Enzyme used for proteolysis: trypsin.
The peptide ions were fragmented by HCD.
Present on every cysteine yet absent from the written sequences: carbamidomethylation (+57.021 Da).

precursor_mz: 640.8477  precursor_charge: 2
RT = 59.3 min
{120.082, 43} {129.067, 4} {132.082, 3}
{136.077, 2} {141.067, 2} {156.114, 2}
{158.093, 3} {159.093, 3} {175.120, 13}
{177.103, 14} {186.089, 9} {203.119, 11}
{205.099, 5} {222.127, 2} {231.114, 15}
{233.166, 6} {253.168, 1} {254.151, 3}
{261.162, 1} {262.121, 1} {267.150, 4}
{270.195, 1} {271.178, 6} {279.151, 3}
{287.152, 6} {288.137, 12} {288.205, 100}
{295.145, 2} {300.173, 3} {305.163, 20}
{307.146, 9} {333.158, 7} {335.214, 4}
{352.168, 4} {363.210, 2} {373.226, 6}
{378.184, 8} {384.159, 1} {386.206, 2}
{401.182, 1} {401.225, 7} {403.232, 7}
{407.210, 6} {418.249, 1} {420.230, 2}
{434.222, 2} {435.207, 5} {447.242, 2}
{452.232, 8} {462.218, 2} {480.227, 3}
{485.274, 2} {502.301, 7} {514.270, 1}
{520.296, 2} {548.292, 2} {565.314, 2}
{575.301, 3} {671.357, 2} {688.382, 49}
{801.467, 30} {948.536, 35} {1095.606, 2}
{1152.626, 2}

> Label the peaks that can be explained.
120.082 immonium F | 129.067 b2 | 158.093 a3 | 159.093 immonium W | 175.120 y1 | 177.103 int. GF-CO | 186.089 b3 | 205.099 int. GF | 233.166 int. FI-CO | 261.162 int. FI | 267.150 int. FF-CO | 270.195 y2-H2O | 271.178 y2-NH3 | 288.205 y2 | 295.145 int. FF | 300.173 int. IW | 305.163 a4 | 333.158 b4 | 352.168 int. GFF | 386.206 y3-NH3 | 401.182 int. WVD | 403.232 y3 | 447.242 int. FIW | 452.232 a5 | 462.218 b5-H2O | 480.227 b5 | 485.274 y4-NH3 | 502.301 y4 | 514.270 int. IWVD | 575.301 b6-H2O | 671.357 y5-NH3 | 688.382 y5 | 801.467 y6 | 948.536 y7 | 1095.606 y8 | 1152.626 y9

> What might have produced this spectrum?
GAGFFIWVDLR
Chance of being right: 99%

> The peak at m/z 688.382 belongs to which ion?
Ion: y5. m/z: 688.382. Corresponds to the last 5 residues (WVDLR), charge 1+.

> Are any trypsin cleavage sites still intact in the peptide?
No site was missed.